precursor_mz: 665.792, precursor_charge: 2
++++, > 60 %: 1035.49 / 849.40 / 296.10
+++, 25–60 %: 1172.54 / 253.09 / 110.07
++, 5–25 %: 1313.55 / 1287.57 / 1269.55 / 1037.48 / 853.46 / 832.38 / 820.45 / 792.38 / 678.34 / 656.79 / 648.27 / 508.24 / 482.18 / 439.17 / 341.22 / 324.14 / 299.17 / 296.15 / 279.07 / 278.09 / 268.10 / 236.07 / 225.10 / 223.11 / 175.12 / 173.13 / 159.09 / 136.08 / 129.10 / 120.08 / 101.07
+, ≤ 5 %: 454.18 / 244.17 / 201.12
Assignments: 175.12 [y1 +R] | 508.24 [y4 +MAM] | 678.34 [y6 +GL] | 792.38 [y7 +N] | 849.40 [y8 +G] | 1035.49 [y9 +W] | 1172.54 [y10 +H] | 296.10 [b2 +(+43.01)-DH] | 482.18 [b3 +W] | 832.38 [y8-NH3] | 278.09 [b2-H2O] | 268.10 [a2] | 454.18 [a3] | 656.79 [p-H2O++] | 296.15 [int HW-CO] | 324.14 [int HW] | 110.07 [imm H] | 159.09 [imm W]
ID: (+43.01)-DHWGNGLMAMR
Conf.: likely, 80%
Lower-ranked matches: none found
Measured neutral mass: 1329.569 Da

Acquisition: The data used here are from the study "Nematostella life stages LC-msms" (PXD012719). The sample originates from Nematostella vectensis. Proteins were cut into peptides with trypsin. Spectrometer: Q Exactive. Fragment m/z values are singly charged equivalents where a charge could be assigned, and as recorded otherwise.